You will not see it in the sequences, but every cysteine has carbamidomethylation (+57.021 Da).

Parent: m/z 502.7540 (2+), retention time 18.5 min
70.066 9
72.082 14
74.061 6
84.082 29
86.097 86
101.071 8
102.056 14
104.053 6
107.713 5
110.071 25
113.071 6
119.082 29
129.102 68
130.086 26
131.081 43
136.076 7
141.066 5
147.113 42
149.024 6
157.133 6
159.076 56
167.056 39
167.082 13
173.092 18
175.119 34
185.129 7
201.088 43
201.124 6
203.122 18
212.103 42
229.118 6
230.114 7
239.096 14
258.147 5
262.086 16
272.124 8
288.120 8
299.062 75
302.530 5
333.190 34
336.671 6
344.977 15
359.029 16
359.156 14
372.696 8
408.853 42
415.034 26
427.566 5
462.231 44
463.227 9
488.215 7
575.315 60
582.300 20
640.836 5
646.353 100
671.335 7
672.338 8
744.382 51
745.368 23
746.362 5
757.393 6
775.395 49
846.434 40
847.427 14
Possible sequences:
1. ASAEALESAR (prob. 0.99)
Precursor mass error: +0.0 ppm | Matched intensity: 49% | Bonds covered: 7 of 9 | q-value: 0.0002 | Source protein: Ribosome-binding factor A (rbfA, Q0RDS6) | Organism: Frankia alni | Observed mass: 1003.493 Da
Fragment matches: 646.353 y6, 86.097 immonium L/I, 575.315 y5, 159.076 b2, 775.395 y7, 462.231 y4, 201.088 int AE, 131.081 a2, 212.103 b3-H2O, 846.434 y8, 333.190 y3, 175.119 y1, 173.092 int AE-CO, 359.156 b4, 102.056 immonium E, 288.120 int SAE, 272.124 int AEA, 185.129 int AL, 230.114 b3, 157.133 int AL-CO, 141.066 b2-H2O

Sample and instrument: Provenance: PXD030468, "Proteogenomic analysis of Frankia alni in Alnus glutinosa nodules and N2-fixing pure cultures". Sample: Frankia alni. Conditions of this sample: strain: ACN14a. Digest: trypsin. The spectra were recorded on Q Exactive HF.